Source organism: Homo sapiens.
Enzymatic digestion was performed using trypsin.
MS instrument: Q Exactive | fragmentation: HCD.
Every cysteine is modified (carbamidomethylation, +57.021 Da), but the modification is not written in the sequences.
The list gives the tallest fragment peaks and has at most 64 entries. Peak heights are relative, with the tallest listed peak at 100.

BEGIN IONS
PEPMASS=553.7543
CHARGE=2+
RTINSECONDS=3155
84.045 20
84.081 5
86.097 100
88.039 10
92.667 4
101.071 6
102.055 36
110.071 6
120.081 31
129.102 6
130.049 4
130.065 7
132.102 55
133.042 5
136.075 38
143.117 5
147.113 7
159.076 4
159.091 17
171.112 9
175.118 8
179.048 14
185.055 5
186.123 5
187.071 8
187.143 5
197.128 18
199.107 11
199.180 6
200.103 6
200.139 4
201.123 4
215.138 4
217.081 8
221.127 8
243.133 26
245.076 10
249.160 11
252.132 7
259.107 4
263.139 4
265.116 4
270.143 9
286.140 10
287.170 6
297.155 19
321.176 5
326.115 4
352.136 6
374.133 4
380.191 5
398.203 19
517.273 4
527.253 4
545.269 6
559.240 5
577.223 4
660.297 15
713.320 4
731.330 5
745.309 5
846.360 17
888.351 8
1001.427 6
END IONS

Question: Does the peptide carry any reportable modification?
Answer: Nope.

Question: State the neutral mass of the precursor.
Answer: 1105.494 Da. Working: subtract the proton mass 1.00728 from the m/z, then multiply by 2.

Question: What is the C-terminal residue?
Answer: It is leucine or isoleucine (L/I).

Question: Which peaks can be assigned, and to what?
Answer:
imm E-H2O: 84.05
imm L/I: 86.10
imm D: 88.04
imm Q: 101.07
imm E: 102.06
imm F: 120.08
y1: 132.10
internal DA-CO: 159.08
a2: 171.11
internal DA: 187.07
b2: 199.11
internal AQ: 200.10
internal DE-CO: 217.08
y2-H2O: 243.13
internal DE: 245.08
b3-H2O: 252.13
b3: 270.14
internal PAQ: 297.16
b4-H2O: 380.19
b4: 398.20
a5: 517.27
b5: 545.27
b6: 660.30
b7-H2O: 713.32
b7: 731.33
b8: 846.36

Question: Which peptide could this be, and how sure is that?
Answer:
1) TPAQFDADEL (0.99)

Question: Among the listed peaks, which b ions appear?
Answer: b2, b3, b4, b5, b6, b7 and b8.

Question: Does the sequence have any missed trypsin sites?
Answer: It has none.

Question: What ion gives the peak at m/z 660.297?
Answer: The annotation at m/z 660.297 is b6, which stands for the first 6 residues (TPAQFD), charge 1+.